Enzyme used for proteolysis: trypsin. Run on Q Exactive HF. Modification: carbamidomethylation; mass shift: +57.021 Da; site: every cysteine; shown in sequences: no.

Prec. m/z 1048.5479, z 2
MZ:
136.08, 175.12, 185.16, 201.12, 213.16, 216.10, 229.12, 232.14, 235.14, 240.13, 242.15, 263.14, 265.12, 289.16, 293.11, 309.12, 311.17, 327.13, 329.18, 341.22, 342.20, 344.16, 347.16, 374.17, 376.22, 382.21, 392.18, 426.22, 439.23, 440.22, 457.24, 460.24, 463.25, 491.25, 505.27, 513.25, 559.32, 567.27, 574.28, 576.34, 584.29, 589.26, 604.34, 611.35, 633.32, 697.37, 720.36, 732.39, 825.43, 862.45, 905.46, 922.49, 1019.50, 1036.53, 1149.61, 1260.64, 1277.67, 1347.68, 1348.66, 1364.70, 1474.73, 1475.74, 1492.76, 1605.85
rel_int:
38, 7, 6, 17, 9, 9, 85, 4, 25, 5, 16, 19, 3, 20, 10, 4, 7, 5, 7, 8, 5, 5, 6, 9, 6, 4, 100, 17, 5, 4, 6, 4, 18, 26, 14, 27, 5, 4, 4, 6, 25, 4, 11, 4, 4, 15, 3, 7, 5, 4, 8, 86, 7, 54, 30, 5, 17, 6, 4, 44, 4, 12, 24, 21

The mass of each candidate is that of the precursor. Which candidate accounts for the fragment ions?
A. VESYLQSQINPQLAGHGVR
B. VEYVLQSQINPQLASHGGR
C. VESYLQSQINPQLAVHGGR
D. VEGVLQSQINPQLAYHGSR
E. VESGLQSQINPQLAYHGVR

B, sequence VEYVLQSQINPQLASHGGR. The counts of b and y ions that match are 3 for A, 20 for B, 6 for C, 2 for D and 3 for E.

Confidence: 99%
Annotation:
m/z 392.18: b3
m/z 922.49: y9
m/z 229.12: b2
m/z 1036.53: y10
m/z 1364.70: y13
m/z 136.08: immonium Y
m/z 1149.61: y11
m/z 513.25: y5
m/z 491.25: b4
m/z 235.14: YV-CO internal
m/z 584.29: y6
m/z 1492.76: y14
m/z 1605.85: y15
m/z 289.16: y3
m/z 263.14: YV internal
m/z 463.25: a4
m/z 201.12: a2
m/z 1277.67: y12
m/z 426.22: y4
m/z 242.15: LQ internal
m/z 697.37: y7
m/z 505.27: EYVL internal
m/z 1475.74: y14-NH3
m/z 604.34: b5
m/z 293.11: EY internal
m/z 213.16: VL internal
m/z 216.10: QS internal
m/z 374.17: b3-H2O
m/z 341.22: VLQ internal
m/z 905.46: y9-NH3
m/z 1019.50: y10-NH3
m/z 329.18: LQS internal
m/z 732.39: b6
m/z 311.17: LQS-H2O internal
m/z 175.12: y1
m/z 185.16: VL-CO internal
m/z 376.22: YVL internal
m/z 1347.68: y13-NH3
m/z 457.24: LQSQ internal
m/z 576.34: a5
m/z 1260.64: y12-NH3
m/z 344.16: QSQ internal
m/z 825.43: y8
m/z 232.14: y2
m/z 567.27: y6-NH3
m/z 265.12: EY-CO internal